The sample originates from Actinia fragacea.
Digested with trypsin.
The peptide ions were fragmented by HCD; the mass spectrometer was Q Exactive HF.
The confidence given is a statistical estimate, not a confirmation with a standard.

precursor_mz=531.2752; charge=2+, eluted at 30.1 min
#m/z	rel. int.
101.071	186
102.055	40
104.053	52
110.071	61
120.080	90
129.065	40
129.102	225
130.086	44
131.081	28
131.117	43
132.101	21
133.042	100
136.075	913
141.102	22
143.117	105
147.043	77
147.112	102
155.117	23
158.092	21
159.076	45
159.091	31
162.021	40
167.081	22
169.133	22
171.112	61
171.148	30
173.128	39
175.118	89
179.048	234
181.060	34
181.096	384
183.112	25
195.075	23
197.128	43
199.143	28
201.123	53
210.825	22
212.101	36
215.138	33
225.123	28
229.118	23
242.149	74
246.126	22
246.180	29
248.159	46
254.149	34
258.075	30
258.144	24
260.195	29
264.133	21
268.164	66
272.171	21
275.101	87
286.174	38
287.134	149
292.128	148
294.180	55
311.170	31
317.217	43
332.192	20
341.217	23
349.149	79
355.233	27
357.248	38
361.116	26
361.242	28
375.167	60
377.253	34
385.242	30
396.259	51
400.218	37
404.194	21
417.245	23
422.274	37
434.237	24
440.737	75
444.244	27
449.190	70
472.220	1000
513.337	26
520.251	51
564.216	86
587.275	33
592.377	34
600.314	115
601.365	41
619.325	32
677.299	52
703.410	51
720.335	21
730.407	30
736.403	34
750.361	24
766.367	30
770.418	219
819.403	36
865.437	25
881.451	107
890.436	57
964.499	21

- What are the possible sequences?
  YQGIKPPVC[+57.0215]
Probability: 0.99

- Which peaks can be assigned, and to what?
  immonium Q 101.071, immonium C(cam) 133.042, immonium Y 136.075, internal GI-CO 143.117, internal PV-CO 169.133, internal GI 171.112, y1 179.048, internal PV 197.128, a2 264.133, b2-NH3 275.101, b2 292.128, internal PPV 294.180, b3 349.149, y3 375.167, internal GIKP 396.259, internal KPPV 422.274, y4 472.220, y5 600.314, y7 770.418, y8-NH3 881.451

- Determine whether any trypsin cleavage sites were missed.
  There are none.

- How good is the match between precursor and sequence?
  From the calculated m/z, 531.2761, an error of -1.6 ppm follows.